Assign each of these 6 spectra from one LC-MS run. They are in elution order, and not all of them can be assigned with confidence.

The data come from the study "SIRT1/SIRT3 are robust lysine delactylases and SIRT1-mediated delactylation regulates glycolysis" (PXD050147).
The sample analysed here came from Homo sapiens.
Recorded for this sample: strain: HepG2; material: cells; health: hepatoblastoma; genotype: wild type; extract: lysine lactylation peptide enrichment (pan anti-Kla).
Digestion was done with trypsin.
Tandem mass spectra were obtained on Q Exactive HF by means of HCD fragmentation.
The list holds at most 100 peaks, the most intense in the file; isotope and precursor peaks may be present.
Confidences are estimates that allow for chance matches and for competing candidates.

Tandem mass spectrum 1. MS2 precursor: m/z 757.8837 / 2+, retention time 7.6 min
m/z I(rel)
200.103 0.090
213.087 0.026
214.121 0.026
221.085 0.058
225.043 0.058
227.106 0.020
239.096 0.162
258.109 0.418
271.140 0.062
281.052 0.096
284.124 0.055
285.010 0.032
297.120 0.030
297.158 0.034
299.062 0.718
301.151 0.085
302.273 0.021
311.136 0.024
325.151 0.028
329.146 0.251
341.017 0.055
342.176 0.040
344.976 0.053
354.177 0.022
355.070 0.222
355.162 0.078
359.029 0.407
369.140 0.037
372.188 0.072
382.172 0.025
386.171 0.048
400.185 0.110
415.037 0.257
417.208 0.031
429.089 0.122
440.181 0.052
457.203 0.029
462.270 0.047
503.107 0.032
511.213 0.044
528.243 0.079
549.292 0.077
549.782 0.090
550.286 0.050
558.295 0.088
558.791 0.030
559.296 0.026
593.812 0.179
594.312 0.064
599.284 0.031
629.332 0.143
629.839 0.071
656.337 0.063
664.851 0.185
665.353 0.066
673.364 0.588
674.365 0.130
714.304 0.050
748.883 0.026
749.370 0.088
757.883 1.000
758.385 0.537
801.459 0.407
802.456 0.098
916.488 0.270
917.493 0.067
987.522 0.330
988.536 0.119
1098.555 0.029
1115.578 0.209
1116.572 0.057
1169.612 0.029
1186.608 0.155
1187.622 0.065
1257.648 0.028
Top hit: GEAAAQADKPNSK[Lactyl]R
Est. probability: 0.90
PTMs: lactylation on K13; Precursor error: +2.9 ppm; Precursor neutral mass: 1513.753 Da
Annotation: 757.88 [prec++], 673.36 [y_5], 758.39 [prec++ isotope], 258.11 [b_3], 801.46 [y_6], 987.52 [y_8], 916.49 [y_7], 329.15 [b_4], 1115.58 [y_9], 664.85 [y_12++], 593.81 [y_10++], 1186.61 [y_10], 629.33 [y_11++], 674.37 [y_5 isotope], 400.19 [b_5], 802.46 [y_6 isotope], 549.78 [y_9-NH3++], 200.10 [AQ internal], 749.37 [prec-NH3++], 558.30 [y_9++], 301.15 [a_4], 528.24 [b_6], 549.29 [y_9-H2O++], 372.19 [a_5], 629.84 [y_11++ isotope], 917.49 [y_7 isotope], 665.35 [y_12++ isotope], 1187.62 [y_10 isotope], 594.31 [y_10++ isotope], 656.34 [y_5-NH3], 271.14 [AAQ internal], 1116.57 [y_9 isotope], 714.30 [b_8], 550.29 [y_9-NH3++ isotope], 462.27 [y_3], 511.21 [b_6-NH3], 342.18 [AAAQ internal], 599.28 [b_7], 558.79 [y_9++ isotope], 1098.56 [y_9-NH3], 1257.65 [y_11], 748.88 [prec-H2O++], 214.12 [AAA internal], 559.30 [y_9++ 2nd isotope], 382.17 [b_5-H2O], 311.14 [b_4-H2O]

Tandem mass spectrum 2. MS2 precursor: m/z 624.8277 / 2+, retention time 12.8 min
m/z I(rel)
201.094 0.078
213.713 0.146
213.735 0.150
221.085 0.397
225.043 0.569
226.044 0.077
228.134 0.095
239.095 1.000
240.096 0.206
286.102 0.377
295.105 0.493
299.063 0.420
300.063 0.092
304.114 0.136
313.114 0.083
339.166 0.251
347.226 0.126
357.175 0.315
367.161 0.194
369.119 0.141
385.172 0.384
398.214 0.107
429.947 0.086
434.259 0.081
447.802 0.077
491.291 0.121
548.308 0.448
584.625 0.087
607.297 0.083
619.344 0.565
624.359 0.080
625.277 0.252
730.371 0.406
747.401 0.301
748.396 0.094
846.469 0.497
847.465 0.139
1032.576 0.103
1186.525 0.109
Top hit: ESSVVQAGGSK[Lactyl]K
Est. probability: 0.85
PTMs: lactylation on K11; Precursor error: +4.1 ppm; Precursor neutral mass: 1247.641 Da
Annotation: 619.34 [y_6], 846.47 [y_8], 548.31 [y_5], 730.37 [y_7-NH3], 385.17 [b_4-H2O], 286.10 [b_3-H2O], 747.40 [y_7], 847.47 [y_8 isotope], 304.11 [b_3], 347.23 [y_2], 491.29 [y_4], 1032.58 [y_10], 228.13 [VQ internal], 434.26 [y_3]

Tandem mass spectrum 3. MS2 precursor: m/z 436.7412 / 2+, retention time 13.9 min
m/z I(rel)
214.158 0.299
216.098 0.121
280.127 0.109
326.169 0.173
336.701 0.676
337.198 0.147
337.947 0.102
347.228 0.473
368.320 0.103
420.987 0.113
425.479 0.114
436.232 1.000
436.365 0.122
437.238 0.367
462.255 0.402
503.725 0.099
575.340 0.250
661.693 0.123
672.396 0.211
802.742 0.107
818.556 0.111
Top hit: EAPIDK[Lactyl]K
Est. probability: 0.65
Not ruled out: EAPIDKK[Lactyl] (0.25)
The site of the modification is ambiguous.
Precursor neutral mass: 871.468 Da
Annotation, assuming the first: 336.70 [y_5++], 347.23 [y_2], 462.26 [y_3], 575.34 [y_4], 672.40 [y_5], 326.17 [PID internal], 280.13 [b_3-H2O]

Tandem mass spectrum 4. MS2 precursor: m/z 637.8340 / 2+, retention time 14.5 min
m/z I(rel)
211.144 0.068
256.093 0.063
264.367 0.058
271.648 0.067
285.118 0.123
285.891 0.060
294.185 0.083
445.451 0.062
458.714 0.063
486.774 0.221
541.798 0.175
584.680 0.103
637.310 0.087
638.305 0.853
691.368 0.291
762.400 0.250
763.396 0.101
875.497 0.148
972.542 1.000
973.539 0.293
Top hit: SSQPLASK[Lactyl]QEK
Est. probability: 0.35
Precursor neutral mass: 1273.653 Da
Annotation: 972.54 [y_8], 973.54 [y_8 isotope], 691.37 [y_5], 762.40 [y_6], 486.77 [y_8++], 541.80 [y_9-H2O++], 875.50 [y_7], 285.12 [b_3-H2O], 211.14 [PL internal]

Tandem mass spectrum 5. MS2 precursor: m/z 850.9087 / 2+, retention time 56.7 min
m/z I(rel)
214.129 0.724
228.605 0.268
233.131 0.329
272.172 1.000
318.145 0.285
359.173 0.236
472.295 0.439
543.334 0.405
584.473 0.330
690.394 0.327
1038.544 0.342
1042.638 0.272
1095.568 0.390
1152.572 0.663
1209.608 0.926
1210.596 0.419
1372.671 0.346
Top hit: SSGPYGGGGQYFAK[Lactyl]PR
Est. probability: 0.90
PTMs: lactylation on K14; Precursor error: +4.4 ppm; Precursor neutral mass: 1699.803 Da
Annotation: 272.17 [y_2], 1209.61 [y_11], 1152.57 [y_10], 472.30 [y_3], 543.33 [y_4], 1095.57 [y_9], 1372.67 [y_12], 1038.54 [y_8], 690.39 [y_5], 318.15 [GPY internal]

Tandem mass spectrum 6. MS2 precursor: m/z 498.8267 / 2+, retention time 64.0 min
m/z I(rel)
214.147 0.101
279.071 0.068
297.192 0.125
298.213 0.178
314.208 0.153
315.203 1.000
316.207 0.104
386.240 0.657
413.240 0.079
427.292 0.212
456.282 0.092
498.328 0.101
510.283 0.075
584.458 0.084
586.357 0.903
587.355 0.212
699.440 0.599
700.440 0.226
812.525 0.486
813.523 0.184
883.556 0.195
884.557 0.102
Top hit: LALLK[Lactyl]APAK
Est. probability: 0.90
PTMs: lactylation on K5; Precursor error: +0.9 ppm; Precursor neutral mass: 995.639 Da
Annotation: 315.20 [y_3], 586.36 [y_5], 386.24 [y_4], 699.44 [y_6], 812.53 [y_7], 700.44 [y_6 isotope], 587.36 [y_5 isotope], 427.29 [LLK[Lactyl] internal], 883.56 [y_8], 813.52 [y_7 isotope], 298.21 [b_3], 314.21 [LK[Lactyl] internal], 297.19 [y_3-H2O], 316.21 [y_3 isotope], 884.56 [y_8 isotope], 498.33 [ALLK[Lactyl] internal]